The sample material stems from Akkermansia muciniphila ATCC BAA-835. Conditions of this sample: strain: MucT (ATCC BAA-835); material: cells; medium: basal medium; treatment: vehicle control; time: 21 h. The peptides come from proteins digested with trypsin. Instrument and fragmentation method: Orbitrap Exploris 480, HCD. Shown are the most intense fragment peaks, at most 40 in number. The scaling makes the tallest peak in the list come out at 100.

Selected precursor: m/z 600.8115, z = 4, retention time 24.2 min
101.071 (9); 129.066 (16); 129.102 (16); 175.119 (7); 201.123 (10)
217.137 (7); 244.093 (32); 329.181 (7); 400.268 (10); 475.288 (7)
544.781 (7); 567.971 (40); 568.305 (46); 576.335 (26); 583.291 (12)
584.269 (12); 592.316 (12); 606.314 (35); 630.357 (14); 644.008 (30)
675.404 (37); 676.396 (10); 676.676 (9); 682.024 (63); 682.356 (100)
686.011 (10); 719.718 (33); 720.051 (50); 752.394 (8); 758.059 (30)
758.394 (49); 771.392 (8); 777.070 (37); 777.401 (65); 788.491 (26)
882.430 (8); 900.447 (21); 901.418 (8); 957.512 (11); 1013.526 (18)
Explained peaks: y1 +R (175.12) | y11^2 (630.36) | y15^3 (567.97) | y16^3 +D (606.31) | y17^3 +I (644.01) | y18^3 +N (682.02) | y19^3 +L (719.72) | y20^3 +D (758.06) | y21^3 +G (777.07) | b2 +AG (129.07) | b3 +D (244.09) | y16-NH3^2 (900.45) | y18-H2O^2 (1013.53) | a2 (101.07) | int. VT (201.12) | y15^3+i (568.31) | y18^3+i (682.36) | y19^3+i (720.05) | y20^3+i (758.39) | y21^3+i (777.40)
Top candidate: AGDLNIDGNRDVTLIRETNGTR
Match probability: 0.90
Theoretical neutral mass: 2399.2153 Da
Backbone bonds with an ion: 9 of 21
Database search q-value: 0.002
Source protein: Polysaccharide export protein (Amuc_2077, B2UPB5)
Taxon: Akkermansia muciniphila
Observed mass: 2399.217 Da